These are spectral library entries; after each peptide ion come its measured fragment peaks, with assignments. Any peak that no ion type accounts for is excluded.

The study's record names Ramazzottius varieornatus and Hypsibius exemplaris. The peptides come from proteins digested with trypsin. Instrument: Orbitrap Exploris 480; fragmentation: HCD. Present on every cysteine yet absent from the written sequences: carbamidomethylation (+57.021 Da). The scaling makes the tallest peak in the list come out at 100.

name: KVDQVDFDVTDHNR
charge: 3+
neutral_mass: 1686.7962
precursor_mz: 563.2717
moz: [175.119,187.107,213.614,215.103,217.081,228.171,235.109,244.092,263.103,272.138,289.162,321.651,334.179,343.160,343.204,371.185,378.131,426.220,454.229,471.259,502.231,541.247,557.596,559.748,570.326,624.283,625.280,642.296,685.357,730.827,780.361,832.413,856.393,930.422,947.447,1003.460,1046.527,1100.464,1118.488,1217.550]
abundance: [23,8,23,14,13,7,10,36,12,10,22,21,12,19,9,21,7,63,8,8,15,38,14,14,23,8,9,100,33,15,8,12,40,9,64,22,11,7,44,11]
ann: ["y1","VD-CO internal","y3++","VD internal","TD internal","b2","DF-CO internal","DQ internal","DF internal","y2-NH3","y2","y5++","b6-H2O++","VDQ internal","b3","y6++","DFD internal","y3","b4-NH3","b4","y8++","y4","p-NH3+++","y9++","b5","y5-H2O","y5-NH3","y5","b6","y12++","y13++","b7","y7","b8-NH3","b8","y8","b9","y9-H2O","y9","y10"]
Reliability: 0.99

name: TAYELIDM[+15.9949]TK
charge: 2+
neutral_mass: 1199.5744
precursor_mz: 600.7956
moz: [129.102,130.087,136.076,145.097,147.112,173.092,207.112,215.139,235.107,243.136,248.161,265.119,293.113,318.145,331.198,336.156,364.151,395.196,406.197,446.223,465.199,510.221,514.759,559.308,623.307,672.392,718.389,736.389,801.439,847.424,865.435,964.501,1028.497,1035.540,1099.548]
abundance: [15,2,100,69,3,42,7,4,5,3,4,25,31,4,5,10,3,9,8,8,7,21,3,13,38,20,3,48,17,9,36,23,31,3,5]
ann: ["y1-H2O","y1-NH3","imm. Y","a2","y1","b2","AY-CO internal","EL-CO internal","AY internal","EL internal","y2","YE-CO internal","YE internal","b3-H2O","y3-CH4SO","b3","AYE internal","y3","YEL internal","y4-CH4SO","b4","y4","y8++","y5-CH4SO","y5","y6-CH4SO","y6-H2O","y6","y7-CH4SO","y7-H2O","y7","y8-CH4SO","y8","y9-CH4SO","y9"]
Reliability: 0.99